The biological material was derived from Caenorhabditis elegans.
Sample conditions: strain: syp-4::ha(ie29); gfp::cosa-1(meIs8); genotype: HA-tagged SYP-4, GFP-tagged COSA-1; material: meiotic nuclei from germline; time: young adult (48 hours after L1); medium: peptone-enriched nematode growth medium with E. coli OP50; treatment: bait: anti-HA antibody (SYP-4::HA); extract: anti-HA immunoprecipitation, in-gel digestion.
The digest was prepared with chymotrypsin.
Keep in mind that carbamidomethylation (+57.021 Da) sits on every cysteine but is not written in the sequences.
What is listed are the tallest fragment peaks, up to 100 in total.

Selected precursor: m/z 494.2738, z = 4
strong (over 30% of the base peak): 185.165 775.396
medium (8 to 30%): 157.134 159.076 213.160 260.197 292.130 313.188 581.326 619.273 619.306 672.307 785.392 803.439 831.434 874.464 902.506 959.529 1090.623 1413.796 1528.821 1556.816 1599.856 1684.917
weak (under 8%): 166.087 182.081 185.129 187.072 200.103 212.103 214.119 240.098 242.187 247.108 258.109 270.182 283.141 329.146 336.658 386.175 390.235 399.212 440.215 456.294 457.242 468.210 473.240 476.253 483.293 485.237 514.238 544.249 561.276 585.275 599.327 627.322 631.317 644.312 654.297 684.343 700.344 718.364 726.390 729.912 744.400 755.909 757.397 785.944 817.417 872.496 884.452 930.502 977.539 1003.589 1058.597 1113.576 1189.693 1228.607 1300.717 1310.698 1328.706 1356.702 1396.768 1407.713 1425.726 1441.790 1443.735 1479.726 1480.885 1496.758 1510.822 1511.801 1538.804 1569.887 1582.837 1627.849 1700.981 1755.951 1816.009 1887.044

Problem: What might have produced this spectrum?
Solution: SADNRQIVSGSRDKSIKL
Estimated confidence: almost certain

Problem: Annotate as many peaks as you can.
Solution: 260.20: y2, 1003.59: y9, 1090.62: y10, 1189.69: y11, 1700.98: y15, 1816.01: y16, 1887.04: y17, 159.08: b2, 544.25: b5, 672.31: b6, 336.66: b6++, 785.39: b7, 884.45: b8, 242.19: y2-H2O, 654.30: b6-H2O, 627.32: b12-H2O++, 1496.76: b14-H2O, 644.31: a6, 757.40: a7

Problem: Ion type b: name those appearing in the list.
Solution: b2, b5, b6, b7 and b8.

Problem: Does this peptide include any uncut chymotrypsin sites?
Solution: The peptide contains none.

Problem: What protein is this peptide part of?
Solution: Small ribosomal subunit protein RACK1 (rack-1, Q21215), residues 120 to 137.